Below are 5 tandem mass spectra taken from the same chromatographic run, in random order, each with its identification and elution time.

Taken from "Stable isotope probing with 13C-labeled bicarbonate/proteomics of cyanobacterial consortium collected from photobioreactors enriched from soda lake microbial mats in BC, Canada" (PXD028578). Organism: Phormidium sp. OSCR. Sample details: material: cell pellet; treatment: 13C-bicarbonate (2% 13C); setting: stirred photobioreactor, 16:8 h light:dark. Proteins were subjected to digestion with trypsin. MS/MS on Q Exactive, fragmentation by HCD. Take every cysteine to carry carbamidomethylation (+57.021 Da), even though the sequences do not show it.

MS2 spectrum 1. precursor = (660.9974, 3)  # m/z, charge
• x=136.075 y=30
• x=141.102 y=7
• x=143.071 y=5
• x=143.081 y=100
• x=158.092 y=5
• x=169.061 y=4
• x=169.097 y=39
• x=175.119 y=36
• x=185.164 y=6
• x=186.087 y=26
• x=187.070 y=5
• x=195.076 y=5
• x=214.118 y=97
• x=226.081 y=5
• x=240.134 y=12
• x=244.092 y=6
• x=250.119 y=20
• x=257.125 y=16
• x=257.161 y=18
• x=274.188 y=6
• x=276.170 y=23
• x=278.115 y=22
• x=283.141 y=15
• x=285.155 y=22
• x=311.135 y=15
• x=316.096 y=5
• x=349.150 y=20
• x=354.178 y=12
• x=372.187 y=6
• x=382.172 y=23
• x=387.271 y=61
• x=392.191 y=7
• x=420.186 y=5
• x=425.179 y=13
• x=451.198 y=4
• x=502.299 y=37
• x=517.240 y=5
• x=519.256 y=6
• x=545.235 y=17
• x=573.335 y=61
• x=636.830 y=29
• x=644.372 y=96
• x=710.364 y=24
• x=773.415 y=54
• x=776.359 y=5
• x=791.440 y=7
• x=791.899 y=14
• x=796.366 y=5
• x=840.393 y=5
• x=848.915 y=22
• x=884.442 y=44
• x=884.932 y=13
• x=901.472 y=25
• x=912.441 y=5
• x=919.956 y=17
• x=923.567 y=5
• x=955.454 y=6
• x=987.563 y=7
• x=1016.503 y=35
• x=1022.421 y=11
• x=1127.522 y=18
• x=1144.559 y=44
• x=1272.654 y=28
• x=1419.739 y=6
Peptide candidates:
* AAAANYFKQDQEAADLVR	0.99
Fragment ions:
• x=136.075 y=30 <imm. Y>
• x=141.102 y=7 <?>
• x=143.071 y=5 <?>
• x=143.081 y=100 <b2>
• x=158.092 y=5 <y1-NH3>
• x=169.061 y=4 <?>
• x=169.097 y=39 <?>
• x=175.119 y=36 <y1>
• x=185.164 y=6 <?>
• x=186.087 y=26 <AN internal>
• x=187.070 y=5 <AD internal>
• x=195.076 y=5 <?>
• x=214.118 y=97 <b3>
• x=226.081 y=5 <?>
• x=240.134 y=12 <?>
• x=244.092 y=6 <QD internal>
• x=250.119 y=20 <NY-CO internal>
• x=257.125 y=16 <AAN internal>
• x=257.161 y=18 <y2-NH3>
• x=274.188 y=6 <y2>
• x=276.170 y=23 <FK internal>
• x=278.115 y=22 <NY internal>
• x=283.141 y=15 <?>
• x=285.155 y=22 <b4>
• x=311.135 y=15 <?>
• x=316.096 y=5 <?>
• x=349.150 y=20 <ANY internal>
• x=354.178 y=12 <?>
• x=372.187 y=6 <KQD internal>
• x=382.172 y=23 <b5-NH3>
• x=387.271 y=61 <y3>
• x=392.191 y=7 <?>
• x=420.186 y=5 <AANY internal>
• x=425.179 y=13 <NYF internal>
• x=451.198 y=4 <?>
• x=502.299 y=37 <y4>
• x=517.240 y=5 <?>
• x=519.256 y=6 <FKQD internal>
• x=545.235 y=17 <b6-NH3>
• x=573.335 y=61 <y5>
• x=636.830 y=29 <y11(2+)>
• x=644.372 y=96 <y6>
• x=710.364 y=24 <y12(2+)>
• x=773.415 y=54 <y7>
• x=776.359 y=5 <?>
• x=791.440 y=7 <?>
• x=791.899 y=14 <y13(2+)>
• x=796.366 y=5 <?>
• x=840.393 y=5 <?>
• x=848.915 y=22 <y14(2+)>
• x=884.442 y=44 <y15(2+)>
• x=884.932 y=13 <?>
• x=901.472 y=25 <y8>
• x=912.441 y=5 <?>
• x=919.956 y=17 <y16(2+)>
• x=923.567 y=5 <?>
• x=955.454 y=6 <?>
• x=987.563 y=7 <?>
• x=1016.503 y=35 <y9>
• x=1022.421 y=11 <?>
• x=1127.522 y=18 <y10-NH3>
• x=1144.559 y=44 <y10>
• x=1272.654 y=28 <y11>
• x=1419.739 y=6 <?>
Retention time: 109.6 min

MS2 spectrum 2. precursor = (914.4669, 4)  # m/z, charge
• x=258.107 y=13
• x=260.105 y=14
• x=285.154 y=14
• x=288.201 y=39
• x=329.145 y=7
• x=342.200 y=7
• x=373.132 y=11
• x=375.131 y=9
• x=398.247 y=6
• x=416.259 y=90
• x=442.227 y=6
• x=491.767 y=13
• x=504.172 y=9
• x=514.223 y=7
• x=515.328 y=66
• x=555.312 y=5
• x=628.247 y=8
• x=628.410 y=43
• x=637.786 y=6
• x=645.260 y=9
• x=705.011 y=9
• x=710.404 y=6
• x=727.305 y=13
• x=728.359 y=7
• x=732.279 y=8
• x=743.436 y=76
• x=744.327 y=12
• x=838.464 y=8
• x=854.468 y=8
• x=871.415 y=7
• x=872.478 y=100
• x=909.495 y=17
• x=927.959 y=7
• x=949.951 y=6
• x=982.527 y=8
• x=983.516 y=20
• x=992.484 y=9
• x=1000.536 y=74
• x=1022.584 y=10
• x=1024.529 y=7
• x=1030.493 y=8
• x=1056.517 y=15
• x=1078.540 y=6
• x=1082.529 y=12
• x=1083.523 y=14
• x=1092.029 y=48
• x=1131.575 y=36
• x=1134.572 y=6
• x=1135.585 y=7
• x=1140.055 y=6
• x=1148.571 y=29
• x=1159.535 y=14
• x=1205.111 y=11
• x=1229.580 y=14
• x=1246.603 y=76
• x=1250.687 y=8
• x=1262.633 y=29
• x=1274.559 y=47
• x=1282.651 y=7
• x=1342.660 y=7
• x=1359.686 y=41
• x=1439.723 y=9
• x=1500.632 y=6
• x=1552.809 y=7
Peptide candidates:
* ANVNDMVSKAEDPEKILEQAIIDMQEDLVQLR	0.99
Fragment ions:
• x=258.107 y=13 <EQ internal>
• x=260.105 y=14 <MQ internal>
• x=285.154 y=14 <b3>
• x=288.201 y=39 <y2>
• x=329.145 y=7 <VND internal>
• x=342.200 y=7 <IID internal>
• x=373.132 y=11 <QED internal>
• x=375.131 y=9 <DMQ internal>
• x=398.247 y=6 <y3-H2O>
• x=416.259 y=90 <y3>
• x=442.227 y=6 <LEQA internal>
• x=491.767 y=13 <y8-H2O(2+)>
• x=504.172 y=9 <DMQE internal>
• x=514.223 y=7 <b5>
• x=515.328 y=66 <y4>
• x=555.312 y=5 <?>
• x=628.247 y=8 <?>
• x=628.410 y=43 <y5>
• x=637.786 y=6 <b12(2+)>
• x=645.260 y=9 <b6>
• x=705.011 y=9 <?>
• x=710.404 y=6 <PEKILE internal>
• x=727.305 y=13 <b7-NH3>
• x=728.359 y=7 <b20(3+)>
• x=732.279 y=8 <?>
• x=743.436 y=76 <y6>
• x=744.327 y=12 <b7>
• x=838.464 y=8 <?>
• x=854.468 y=8 <y7-H2O>
• x=871.415 y=7 <b16(2+)>
• x=872.478 y=100 <y7>
• x=909.495 y=17 <?>
• x=927.959 y=7 <b17(2+)>
• x=949.951 y=6 <?>
• x=982.527 y=8 <y8-H2O>
• x=983.516 y=20 <y8-NH3>
• x=992.484 y=9 <b18(2+)>
• x=1000.536 y=74 <y8>
• x=1022.584 y=10 <?>
• x=1024.529 y=7 <?>
• x=1030.493 y=8 <b10>
• x=1056.517 y=15 <b19(2+)>
• x=1078.540 y=6 <?>
• x=1082.529 y=12 <?>
• x=1083.523 y=14 <b20-NH3(2+)>
• x=1092.029 y=48 <b20(2+)>
• x=1131.575 y=36 <y9>
• x=1134.572 y=6 <?>
• x=1135.585 y=7 <?>
• x=1140.055 y=6 <b21-NH3(2+)>
• x=1148.571 y=29 <b21(2+)>
• x=1159.535 y=14 <b11>
• x=1205.111 y=11 <b22(2+)>
• x=1229.580 y=14 <y10-NH3>
• x=1246.603 y=76 <y10>
• x=1250.687 y=8 <?>
• x=1262.633 y=29 <b23(2+)>
• x=1274.559 y=47 <b12>
• x=1282.651 y=7 <?>
• x=1342.660 y=7 <y11-NH3>
• x=1359.686 y=41 <y11>
• x=1439.723 y=9 <?>
• x=1500.632 y=6 <?>
• x=1552.809 y=7 <?>
Retention time: 241.6 min

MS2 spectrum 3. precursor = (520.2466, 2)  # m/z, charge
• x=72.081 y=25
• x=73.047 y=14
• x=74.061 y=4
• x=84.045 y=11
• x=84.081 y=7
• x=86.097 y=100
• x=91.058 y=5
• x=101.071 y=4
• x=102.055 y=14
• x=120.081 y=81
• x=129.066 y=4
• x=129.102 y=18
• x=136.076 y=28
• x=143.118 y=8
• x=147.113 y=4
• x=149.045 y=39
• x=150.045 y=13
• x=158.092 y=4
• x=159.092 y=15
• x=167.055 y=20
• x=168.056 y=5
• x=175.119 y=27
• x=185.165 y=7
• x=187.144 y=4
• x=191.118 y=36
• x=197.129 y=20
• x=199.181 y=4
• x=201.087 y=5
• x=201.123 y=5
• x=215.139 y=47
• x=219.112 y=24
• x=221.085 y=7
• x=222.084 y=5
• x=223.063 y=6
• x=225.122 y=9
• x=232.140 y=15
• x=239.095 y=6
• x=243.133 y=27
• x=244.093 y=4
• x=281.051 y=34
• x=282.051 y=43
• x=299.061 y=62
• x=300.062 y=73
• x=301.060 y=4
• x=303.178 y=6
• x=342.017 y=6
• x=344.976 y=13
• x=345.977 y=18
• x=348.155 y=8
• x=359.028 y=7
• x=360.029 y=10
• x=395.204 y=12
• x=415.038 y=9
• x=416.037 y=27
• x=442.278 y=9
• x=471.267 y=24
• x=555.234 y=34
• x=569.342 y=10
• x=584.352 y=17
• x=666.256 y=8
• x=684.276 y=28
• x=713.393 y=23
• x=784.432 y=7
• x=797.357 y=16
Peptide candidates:
* ELLECYGR	0.99
Fragment ions:
• x=72.081 y=25 <?>
• x=73.047 y=14 <?>
• x=74.061 y=4 <?>
• x=84.045 y=11 <imm. E-H2O>
• x=84.081 y=7 <?>
• x=86.097 y=100 <imm. L/I>
• x=91.058 y=5 <?>
• x=101.071 y=4 <?>
• x=102.055 y=14 <a1>
• x=120.081 y=81 <?>
• x=129.066 y=4 <?>
• x=129.102 y=18 <?>
• x=136.076 y=28 <imm. Y>
• x=143.118 y=8 <?>
• x=147.113 y=4 <?>
• x=149.045 y=39 <?>
• x=150.045 y=13 <?>
• x=158.092 y=4 <y1-NH3>
• x=159.092 y=15 <?>
• x=167.055 y=20 <?>
• x=168.056 y=5 <?>
• x=175.119 y=27 <y1>
• x=185.165 y=7 <?>
• x=187.144 y=4 <?>
• x=191.118 y=36 <?>
• x=197.129 y=20 <?>
• x=199.181 y=4 <?>
• x=201.087 y=5 <?>
• x=201.123 y=5 <?>
• x=215.139 y=47 <a2>
• x=219.112 y=24 <?>
• x=221.085 y=7 <?>
• x=222.084 y=5 <?>
• x=223.063 y=6 <?>
• x=225.122 y=9 <b2-H2O>
• x=232.140 y=15 <y2>
• x=239.095 y=6 <?>
• x=243.133 y=27 <b2>
• x=244.093 y=4 <?>
• x=281.051 y=34 <?>
• x=282.051 y=43 <?>
• x=299.061 y=62 <?>
• x=300.062 y=73 <?>
• x=301.060 y=4 <?>
• x=303.178 y=6 <?>
• x=342.017 y=6 <?>
• x=344.976 y=13 <?>
• x=345.977 y=18 <?>
• x=348.155 y=8 <?>
• x=359.028 y=7 <?>
• x=360.029 y=10 <?>
• x=395.204 y=12 <y3>
• x=415.038 y=9 <?>
• x=416.037 y=27 <?>
• x=442.278 y=9 <?>
• x=471.267 y=24 <?>
• x=555.234 y=34 <y4>
• x=569.342 y=10 <?>
• x=584.352 y=17 <?>
• x=666.256 y=8 <?>
• x=684.276 y=28 <y5>
• x=713.393 y=23 <?>
• x=784.432 y=7 <?>
• x=797.357 y=16 <y6>
Retention time: 89.1 min

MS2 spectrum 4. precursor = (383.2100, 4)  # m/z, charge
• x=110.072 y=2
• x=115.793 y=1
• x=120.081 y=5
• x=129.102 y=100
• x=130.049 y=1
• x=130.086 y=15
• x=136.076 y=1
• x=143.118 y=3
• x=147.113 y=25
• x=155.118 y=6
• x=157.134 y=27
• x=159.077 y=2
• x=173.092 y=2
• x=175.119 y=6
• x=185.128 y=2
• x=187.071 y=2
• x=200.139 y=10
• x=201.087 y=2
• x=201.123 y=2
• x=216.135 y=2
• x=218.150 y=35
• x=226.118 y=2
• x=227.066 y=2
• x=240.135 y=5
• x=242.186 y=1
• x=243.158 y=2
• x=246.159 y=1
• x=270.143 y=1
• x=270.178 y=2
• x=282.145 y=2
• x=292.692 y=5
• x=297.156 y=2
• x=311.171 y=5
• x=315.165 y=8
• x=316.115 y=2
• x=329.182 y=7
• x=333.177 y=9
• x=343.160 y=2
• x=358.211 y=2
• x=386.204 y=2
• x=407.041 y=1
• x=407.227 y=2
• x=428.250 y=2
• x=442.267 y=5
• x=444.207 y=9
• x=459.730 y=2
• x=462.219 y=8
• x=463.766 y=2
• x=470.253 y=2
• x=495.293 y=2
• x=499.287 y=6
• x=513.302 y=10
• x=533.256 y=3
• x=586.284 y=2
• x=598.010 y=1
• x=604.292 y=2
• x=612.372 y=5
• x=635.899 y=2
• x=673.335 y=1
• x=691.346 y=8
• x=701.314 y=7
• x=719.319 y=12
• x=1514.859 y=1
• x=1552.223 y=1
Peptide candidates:
* AIKEAVAKDAAEDAK	0.99
Fragment ions:
• x=110.072 y=2 <?>
• x=115.793 y=1 <?>
• x=120.081 y=5 <?>
• x=129.102 y=100 <y1-H2O>
• x=130.049 y=1 <?>
• x=130.086 y=15 <y1-NH3>
• x=136.076 y=1 <?>
• x=143.118 y=3 <?>
• x=147.113 y=25 <y1>
• x=155.118 y=6 <?>
• x=157.134 y=27 <a2>
• x=159.077 y=2 <DA-CO internal>
• x=173.092 y=2 <EA-CO internal>
• x=175.119 y=6 <?>
• x=185.128 y=2 <b2>
• x=187.071 y=2 <DA internal>
• x=200.139 y=10 <y2-H2O>
• x=201.087 y=2 <EA internal>
• x=201.123 y=2 <y2-NH3>
• x=216.135 y=2 <?>
• x=218.150 y=35 <y2>
• x=226.118 y=2 <?>
• x=227.066 y=2 <?>
• x=240.135 y=5 <?>
• x=242.186 y=1 <IK internal>
• x=243.158 y=2 <?>
• x=246.159 y=1 <?>
• x=270.143 y=1 <?>
• x=270.178 y=2 <?>
• x=282.145 y=2 <?>
• x=292.692 y=5 <?>
• x=297.156 y=2 <?>
• x=311.171 y=5 <KEA-H2O internal>
• x=315.165 y=8 <y3-H2O>
• x=316.115 y=2 <AED internal>
• x=329.182 y=7 <KEA internal>
• x=333.177 y=9 <y3>
• x=343.160 y=2 <?>
• x=358.211 y=2 <?>
• x=386.204 y=2 <AKDA internal>
• x=407.041 y=1 <?>
• x=407.227 y=2 <?>
• x=428.250 y=2 <KEAV internal>
• x=442.267 y=5 <b4>
• x=444.207 y=9 <y4-H2O>
• x=459.730 y=2 <y9(2+)>
• x=462.219 y=8 <y4>
• x=463.766 y=2 <b9(2+)>
• x=470.253 y=2 <?>
• x=495.293 y=2 <b5-H2O>
• x=499.287 y=6 <b10(2+)>
• x=513.302 y=10 <b5>
• x=533.256 y=3 <y5>
• x=586.284 y=2 <y6-H2O>
• x=598.010 y=1 <?>
• x=604.292 y=2 <y6>
• x=612.372 y=5 <b6>
• x=635.899 y=2 <?>
• x=673.335 y=1 <?>
• x=691.346 y=8 <?>
• x=701.314 y=7 <y7-H2O>
• x=719.319 y=12 <y7>
• x=1514.859 y=1 <?>
• x=1552.223 y=1 <?>
Retention time: 47.0 min

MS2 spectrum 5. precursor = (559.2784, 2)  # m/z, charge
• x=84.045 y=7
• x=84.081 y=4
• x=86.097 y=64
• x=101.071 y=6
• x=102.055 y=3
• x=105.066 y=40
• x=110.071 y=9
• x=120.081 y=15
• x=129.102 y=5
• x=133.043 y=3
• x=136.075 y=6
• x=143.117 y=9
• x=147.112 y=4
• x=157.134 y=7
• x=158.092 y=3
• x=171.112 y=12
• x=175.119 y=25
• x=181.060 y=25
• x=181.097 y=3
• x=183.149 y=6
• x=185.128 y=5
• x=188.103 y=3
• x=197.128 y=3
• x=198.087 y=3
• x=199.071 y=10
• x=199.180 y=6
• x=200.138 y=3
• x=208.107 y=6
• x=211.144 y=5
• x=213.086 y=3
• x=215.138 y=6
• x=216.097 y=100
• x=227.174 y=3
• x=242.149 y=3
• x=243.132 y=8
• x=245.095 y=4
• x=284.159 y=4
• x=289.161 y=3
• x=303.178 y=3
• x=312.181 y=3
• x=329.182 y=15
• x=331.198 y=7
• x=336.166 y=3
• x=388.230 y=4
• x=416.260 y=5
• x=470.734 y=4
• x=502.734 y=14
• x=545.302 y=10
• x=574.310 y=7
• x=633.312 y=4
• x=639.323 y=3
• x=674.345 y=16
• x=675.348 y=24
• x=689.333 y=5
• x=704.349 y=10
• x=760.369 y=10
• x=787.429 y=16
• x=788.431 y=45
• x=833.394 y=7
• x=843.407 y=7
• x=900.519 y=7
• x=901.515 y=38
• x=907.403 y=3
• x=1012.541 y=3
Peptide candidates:
* LPM(ox)ADWVGGR	0.99
Fragment ions:
• x=84.045 y=7 <?>
• x=84.081 y=4 <?>
• x=86.097 y=64 <imm. L/I>
• x=101.071 y=6 <?>
• x=102.055 y=3 <?>
• x=105.066 y=40 <?>
• x=110.071 y=9 <?>
• x=120.081 y=15 <?>
• x=129.102 y=5 <?>
• x=133.043 y=3 <?>
• x=136.075 y=6 <?>
• x=143.117 y=9 <?>
• x=147.112 y=4 <?>
• x=157.134 y=7 <?>
• x=158.092 y=3 <y1-NH3>
• x=171.112 y=12 <?>
• x=175.119 y=25 <y1>
• x=181.060 y=25 <?>
• x=181.097 y=3 <?>
• x=183.149 y=6 <a2>
• x=185.128 y=5 <?>
• x=188.103 y=3 <?>
• x=197.128 y=3 <?>
• x=198.087 y=3 <?>
• x=199.071 y=10 <?>
• x=199.180 y=6 <?>
• x=200.138 y=3 <?>
• x=208.107 y=6 <?>
• x=211.144 y=5 <b2>
• x=213.086 y=3 <?>
• x=215.138 y=6 <?>
• x=216.097 y=100 <?>
• x=227.174 y=3 <?>
• x=242.149 y=3 <?>
• x=243.132 y=8 <?>
• x=245.095 y=4 <?>
• x=284.159 y=4 <?>
• x=289.161 y=3 <y3>
• x=303.178 y=3 <?>
• x=312.181 y=3 <?>
• x=329.182 y=15 <?>
• x=331.198 y=7 <?>
• x=336.166 y=3 <y6-H2O(2+)>
• x=388.230 y=4 <y4>
• x=416.260 y=5 <?>
• x=470.734 y=4 <y9-CH4SO(2+)>
• x=502.734 y=14 <y9(2+)>
• x=545.302 y=10 <?>
• x=574.310 y=7 <y5>
• x=633.312 y=4 <?>
• x=639.323 y=3 <?>
• x=674.345 y=16 <?>
• x=675.348 y=24 <?>
• x=689.333 y=5 <y6>
• x=704.349 y=10 <?>
• x=760.369 y=10 <y7>
• x=787.429 y=16 <?>
• x=788.431 y=45 <?>
• x=833.394 y=7 <?>
• x=843.407 y=7 <y8-CH4SO>
• x=900.519 y=7 <?>
• x=901.515 y=38 <?>
• x=907.403 y=3 <y8>
• x=1012.541 y=3 <?>
Probably co-isolated: SQILEELQR (2+, m/z 558.31): b2 216.10, y2 303.18, b3 329.18, y3 416.26, y4 545.30, y5 674.35, y6 787.43, y7 900.52
Retention time: 106.2 min